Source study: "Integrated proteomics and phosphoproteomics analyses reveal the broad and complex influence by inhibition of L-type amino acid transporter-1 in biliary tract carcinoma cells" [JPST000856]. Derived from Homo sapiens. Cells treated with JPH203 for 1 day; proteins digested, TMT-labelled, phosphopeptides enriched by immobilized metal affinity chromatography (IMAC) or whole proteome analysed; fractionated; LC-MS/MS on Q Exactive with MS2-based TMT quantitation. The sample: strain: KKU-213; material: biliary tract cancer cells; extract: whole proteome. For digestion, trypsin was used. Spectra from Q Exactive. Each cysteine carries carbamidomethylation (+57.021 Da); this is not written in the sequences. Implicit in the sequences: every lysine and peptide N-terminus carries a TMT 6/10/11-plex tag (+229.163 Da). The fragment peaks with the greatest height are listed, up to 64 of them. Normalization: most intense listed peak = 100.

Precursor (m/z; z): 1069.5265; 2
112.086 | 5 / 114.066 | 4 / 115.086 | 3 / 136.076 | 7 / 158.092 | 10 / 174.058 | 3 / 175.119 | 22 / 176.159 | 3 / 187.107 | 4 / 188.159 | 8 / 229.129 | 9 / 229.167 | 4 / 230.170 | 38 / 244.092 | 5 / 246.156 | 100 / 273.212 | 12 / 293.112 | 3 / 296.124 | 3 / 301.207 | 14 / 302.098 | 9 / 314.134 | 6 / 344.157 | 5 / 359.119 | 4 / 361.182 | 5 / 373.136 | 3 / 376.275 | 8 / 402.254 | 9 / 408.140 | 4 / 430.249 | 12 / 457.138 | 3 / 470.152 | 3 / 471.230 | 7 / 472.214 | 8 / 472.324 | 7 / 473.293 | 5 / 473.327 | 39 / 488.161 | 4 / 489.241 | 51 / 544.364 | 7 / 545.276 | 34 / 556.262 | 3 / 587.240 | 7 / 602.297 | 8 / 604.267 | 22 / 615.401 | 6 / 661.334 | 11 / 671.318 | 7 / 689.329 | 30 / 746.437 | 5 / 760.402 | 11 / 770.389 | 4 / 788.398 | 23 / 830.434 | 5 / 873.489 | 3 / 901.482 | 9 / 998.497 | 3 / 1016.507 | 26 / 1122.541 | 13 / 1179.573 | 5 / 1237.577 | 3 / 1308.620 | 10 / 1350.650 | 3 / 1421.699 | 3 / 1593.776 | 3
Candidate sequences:
#1 AEDGSVIDYELIDQDAR (confidence 99%)
Modified residues: only the fixed ones
Chemical formula: C88[13C]4H145N22[15N]O35
Monoisotopic mass: 2137.0378 Da
Precursor error: +0.3 ppm
Intensity explained: 82%
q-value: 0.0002
Protein: Annexin A2 (ANXA2, P07355)
Position in protein: 180-196
Species: Homo sapiens
Observed mass: 2137.038 Da
Residues the ladder does not order: none
Fragment ions:
- 112.086: Imm-R-NH3
- 136.076: Imm-Y
- 158.092: y1-NH3
- 175.119: y1
- 187.107: int. SV
- 229.129: y2-NH3
- 230.170: cleaved tag
- 244.092: int. DQ
- 246.156: y2
- 273.212: a1
- 293.112: int. YE
- 301.207: b1
- 302.098: int. EDG
- 344.157: y3-NH3
- 359.119: int. DQD
- 361.182: y3
- 402.254: a2
- 408.140: int. DYE
- 430.249: b2
- 471.230: y4-H2O
- 472.214: y4-NH3
- 489.241: y4
- 545.276: b3
- 587.240: y5-NH3
- 602.297: b4
- 604.267: y5
- 661.334: a5
- 671.318: b5-H2O
- 689.329: b5
- 760.402: a6
- 770.389: b6-H2O
- 788.398: b6
- 830.434: y7
- 873.489: a7
- 901.482: b7
- 998.497: b8-H2O
- 1016.507: b8
- 1122.541: y9
- 1179.573: b9
- 1237.577: y10
- 1308.620: b10
- 1350.650: y11
- 1421.699: b11
- 1593.776: y14